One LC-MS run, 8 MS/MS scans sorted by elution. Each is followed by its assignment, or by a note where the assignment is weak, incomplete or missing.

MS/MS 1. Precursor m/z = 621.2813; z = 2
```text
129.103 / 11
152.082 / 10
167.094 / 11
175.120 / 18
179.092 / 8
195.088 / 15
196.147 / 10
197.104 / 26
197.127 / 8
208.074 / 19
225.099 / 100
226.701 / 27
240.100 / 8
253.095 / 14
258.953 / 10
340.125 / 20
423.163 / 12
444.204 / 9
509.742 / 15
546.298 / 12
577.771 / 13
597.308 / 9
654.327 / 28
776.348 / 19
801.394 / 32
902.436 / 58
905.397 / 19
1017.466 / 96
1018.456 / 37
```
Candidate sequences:
  SHDTFGTTYGR: confident
Bond coverage: 7 of 10
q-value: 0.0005
Species: Homo sapiens
Observed mass: 1240.548 Da
Ion assignments: {"y1": 175.120, "y5": 597.308, "y6": 654.327, "y7": 801.394, "y8": 902.436, "y9": 1017.466, "y10++": 577.771, "b2": 225.099, "b3": 340.125, "b4-H2O": 423.163, "a2": 197.104, "int. HD": 253.095}

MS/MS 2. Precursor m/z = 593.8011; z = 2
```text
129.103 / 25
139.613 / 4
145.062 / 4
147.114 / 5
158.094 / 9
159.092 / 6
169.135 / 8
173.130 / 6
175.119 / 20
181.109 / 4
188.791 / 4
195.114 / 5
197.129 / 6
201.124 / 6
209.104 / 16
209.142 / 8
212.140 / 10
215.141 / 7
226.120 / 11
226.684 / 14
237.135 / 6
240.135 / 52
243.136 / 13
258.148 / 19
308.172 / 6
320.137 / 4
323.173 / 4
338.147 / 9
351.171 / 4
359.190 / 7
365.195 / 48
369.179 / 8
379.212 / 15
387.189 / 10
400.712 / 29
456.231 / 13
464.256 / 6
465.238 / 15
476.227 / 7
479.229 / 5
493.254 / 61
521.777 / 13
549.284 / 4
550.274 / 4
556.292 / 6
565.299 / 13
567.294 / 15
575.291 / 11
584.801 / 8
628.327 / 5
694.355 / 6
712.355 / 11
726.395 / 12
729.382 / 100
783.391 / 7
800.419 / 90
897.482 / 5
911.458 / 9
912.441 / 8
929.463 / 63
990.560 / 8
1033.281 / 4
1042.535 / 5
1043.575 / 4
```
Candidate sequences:
  GSLEAHVNGFR: confident
Bond coverage: 8 of 10
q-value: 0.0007
Species: Homo sapiens
Observed mass: 1185.588 Da
Ion assignments: {"y1": 175.119, "y3": 379.212, "y4": 493.254, "y6": 729.382, "y6++": 365.195, "y7": 800.419, "y7++": 400.712, "y8": 929.463, "y8++": 465.238, "y9": 1042.535, "y9++": 521.777, "y10++": 565.299, "b2": 145.062, "b3": 258.148, "b4": 387.189, "b7": 694.355, "y1-NH3": 158.094, "y4-NH3": 476.227, "y5-NH3": 575.291, "y6-NH3": 712.355, "y7-NH3": 783.391, "y8-H2O": 911.458, "y8-NH3": 912.441, "y8-H2O++": 456.231, "y10-H2O++": 556.292, "b3-H2O": 240.135, "b4-H2O": 369.179, "precursor-H2O++": 584.801, "int. SL-CO": 173.130, "int. AH-CO": 181.109, "int. SL": 201.124, "int. AH": 209.104, "int. HV-CO": 209.142, "int. LE-CO": 215.141, "int. HV": 237.135, "int. LE": 243.136, "int. AHV": 308.172, "int. EAH-H2O": 320.137, "int. EAH": 338.147}

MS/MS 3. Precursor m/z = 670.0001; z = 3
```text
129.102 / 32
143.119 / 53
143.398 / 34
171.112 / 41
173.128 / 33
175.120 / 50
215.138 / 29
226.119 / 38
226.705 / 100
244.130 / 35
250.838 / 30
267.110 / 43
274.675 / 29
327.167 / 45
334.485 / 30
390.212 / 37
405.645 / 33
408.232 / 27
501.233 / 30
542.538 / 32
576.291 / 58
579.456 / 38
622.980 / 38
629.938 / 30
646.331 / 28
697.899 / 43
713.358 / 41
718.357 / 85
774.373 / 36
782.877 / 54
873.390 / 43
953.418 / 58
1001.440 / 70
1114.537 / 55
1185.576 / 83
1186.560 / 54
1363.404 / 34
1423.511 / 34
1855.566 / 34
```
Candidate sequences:
  AATTVEHLAIQC[Carbamidomethyl]HWSQR: confident
Bond coverage: 11 of 16
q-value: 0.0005
Species: Homo sapiens
Observed mass: 2006.978 Da
Ion assignments: {"y1": 175.120, "y3": 390.212, "y4": 576.291, "y5": 713.358, "y6": 873.390, "y7": 1001.440, "y7++": 501.233, "y8": 1114.537, "y9": 1185.576, "y11++": 718.357, "y12++": 782.877, "b3": 244.130, "y12-NH3++": 774.373, "b3-H2O": 226.119, "b4-H2O": 327.167, "int. EH": 267.110}

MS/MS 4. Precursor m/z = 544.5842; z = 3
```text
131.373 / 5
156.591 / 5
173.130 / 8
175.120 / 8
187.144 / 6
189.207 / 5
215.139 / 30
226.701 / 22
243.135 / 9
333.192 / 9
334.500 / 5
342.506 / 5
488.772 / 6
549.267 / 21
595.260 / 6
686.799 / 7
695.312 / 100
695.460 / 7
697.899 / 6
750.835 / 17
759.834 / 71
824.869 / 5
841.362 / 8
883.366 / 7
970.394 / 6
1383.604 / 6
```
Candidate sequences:
  IESIQLMMDSETGR + a sodium ion in place of a proton (+21.982 Da) (site open): possible
Observed mass: 1630.731 Da
Ion assignments: {"y1": 175.120, "y3": 333.192, "y5": 549.267, "y10++": 595.260, "y12++": 695.312, "y13++": 759.834, "b2": 243.135, "y12-NH3++": 686.799, "y13-H2O++": 750.835, "a2": 215.139}

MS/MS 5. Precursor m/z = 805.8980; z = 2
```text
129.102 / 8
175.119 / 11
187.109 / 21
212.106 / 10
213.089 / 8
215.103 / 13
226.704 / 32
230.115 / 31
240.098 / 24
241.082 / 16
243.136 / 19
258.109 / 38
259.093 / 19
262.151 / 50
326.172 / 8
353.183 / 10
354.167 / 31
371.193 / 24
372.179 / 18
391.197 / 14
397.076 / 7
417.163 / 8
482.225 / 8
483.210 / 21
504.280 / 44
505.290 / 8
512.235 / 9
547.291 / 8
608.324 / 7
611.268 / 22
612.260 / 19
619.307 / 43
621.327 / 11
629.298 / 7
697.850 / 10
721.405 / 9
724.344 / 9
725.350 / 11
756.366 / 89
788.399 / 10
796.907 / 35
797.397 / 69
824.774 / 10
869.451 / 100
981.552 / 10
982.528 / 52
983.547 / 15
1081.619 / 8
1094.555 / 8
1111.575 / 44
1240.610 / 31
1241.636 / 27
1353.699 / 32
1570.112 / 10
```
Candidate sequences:
  QELEEILHDLESR: probable
Bond coverage: 11 of 12
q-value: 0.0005
Species: Homo sapiens
Observed mass: 1609.781 Da
Ion assignments: {"y1": 175.119, "y2": 262.151, "y3": 391.197, "y4": 504.280, "y5": 619.307, "y6": 756.366, "y7": 869.451, "y8": 982.528, "y9": 1111.575, "y10": 1240.610, "y11": 1353.699, "b2": 258.109, "b3": 371.193, "y9-NH3": 1094.555, "y9-H2O++": 547.291, "b2-H2O": 240.098, "b2-NH3": 241.082, "b3-H2O": 353.183, "b3-NH3": 354.167, "b4-H2O": 482.225, "b4-NH3": 483.210, "b5-H2O": 611.268, "b5-NH3": 612.260, "b6-H2O": 724.344, "a2": 230.115, "precursor-H2O++": 796.907, "precursor-NH3++": 797.397, "int. EL": 243.136, "int. EE": 259.093, "int. ELE": 372.179}

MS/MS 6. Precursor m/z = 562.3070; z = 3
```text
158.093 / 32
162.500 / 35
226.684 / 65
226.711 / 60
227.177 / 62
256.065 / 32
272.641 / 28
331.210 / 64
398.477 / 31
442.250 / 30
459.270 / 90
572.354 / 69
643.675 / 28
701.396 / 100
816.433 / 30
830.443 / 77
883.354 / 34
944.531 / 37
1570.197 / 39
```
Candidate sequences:
  LLLNQC[Carbamidomethyl]LEELQGVR: probable
Bond coverage: 6 of 13
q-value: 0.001
Species: Homo sapiens
Observed mass: 1683.899 Da
Ion assignments: {"y3": 331.210, "y4": 459.270, "y5": 572.354, "y6": 701.396, "y7": 830.443, "b2": 227.177, "y1-NH3": 158.093}

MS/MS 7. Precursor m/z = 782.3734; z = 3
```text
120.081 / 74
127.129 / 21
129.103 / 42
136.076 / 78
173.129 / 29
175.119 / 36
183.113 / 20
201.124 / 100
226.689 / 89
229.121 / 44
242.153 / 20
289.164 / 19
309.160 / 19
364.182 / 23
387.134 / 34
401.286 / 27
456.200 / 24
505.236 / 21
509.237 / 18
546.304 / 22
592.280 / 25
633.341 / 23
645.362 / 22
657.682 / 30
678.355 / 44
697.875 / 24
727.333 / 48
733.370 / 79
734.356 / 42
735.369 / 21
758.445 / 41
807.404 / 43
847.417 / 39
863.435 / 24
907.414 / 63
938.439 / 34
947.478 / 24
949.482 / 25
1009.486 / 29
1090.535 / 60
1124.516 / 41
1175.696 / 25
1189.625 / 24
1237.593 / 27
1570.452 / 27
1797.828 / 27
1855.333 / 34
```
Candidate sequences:
  RFEISC[Carbamidomethyl]NLSLDAMEEFLNR as its M+1 isotope: confident
Bond coverage: 11 of 18
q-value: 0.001
Species: Homo sapiens
Observed mass: 2344.098 Da (M+1 peak)
Ion assignments: {"y1": 175.119, "y2": 289.164, "y5": 678.355, "y6": 807.404, "y7": 938.439, "y8": 1009.486, "y8++": 505.236, "y9": 1124.516, "y10": 1237.593, "b4": 546.304, "b5": 633.341, "b7": 907.414, "immonium F": 120.081}

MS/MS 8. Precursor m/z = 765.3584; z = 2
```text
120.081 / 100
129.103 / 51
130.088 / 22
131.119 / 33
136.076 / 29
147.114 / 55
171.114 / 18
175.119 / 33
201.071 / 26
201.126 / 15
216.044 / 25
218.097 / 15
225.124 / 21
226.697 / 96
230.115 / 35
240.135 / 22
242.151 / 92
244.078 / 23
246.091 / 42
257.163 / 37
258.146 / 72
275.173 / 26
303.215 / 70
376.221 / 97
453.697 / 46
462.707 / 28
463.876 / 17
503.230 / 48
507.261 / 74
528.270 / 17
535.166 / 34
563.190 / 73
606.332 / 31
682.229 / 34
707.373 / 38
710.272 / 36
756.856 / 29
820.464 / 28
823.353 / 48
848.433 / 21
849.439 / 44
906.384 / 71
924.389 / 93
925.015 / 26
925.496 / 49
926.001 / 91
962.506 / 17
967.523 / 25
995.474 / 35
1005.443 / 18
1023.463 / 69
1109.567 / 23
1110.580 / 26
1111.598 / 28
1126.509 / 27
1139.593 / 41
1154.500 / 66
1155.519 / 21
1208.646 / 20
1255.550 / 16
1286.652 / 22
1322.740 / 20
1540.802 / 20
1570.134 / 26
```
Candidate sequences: not identified
Observed mass: 1528.702 Da

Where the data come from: Sample organism: Homo sapiens. The study asks how G-quadruplex structures in core promoter DNA influence transcription by identifying nuclear proteins that bind a biotin-labeled G4-forming core promoter DNA. Pull-downs with HEK293T nuclear extract were done with or without the G4-stabilizing ligand TMPyP4 (20 µM). Biotinylated G4-containing core promoter DNA on streptavidin beads incubated with HEK293T nuclear extract ± TMPyP4; on-bead two-step trypsin digestion in urea, C18 StageTip desalting; EASY-nLC Hypersil GOLD C18, 3 h gradient, Orbitrap Exploris 480 with FAIMS Pro. Sample details: strain: HEK293T; material: nuclear extract; extract: pull-down with biotinylated G4-containing core promoter DNA; treatment: vehicle (DMSO). Digestion of the proteins employed trypsin. These are HCD spectra acquired on Orbitrap Exploris 480.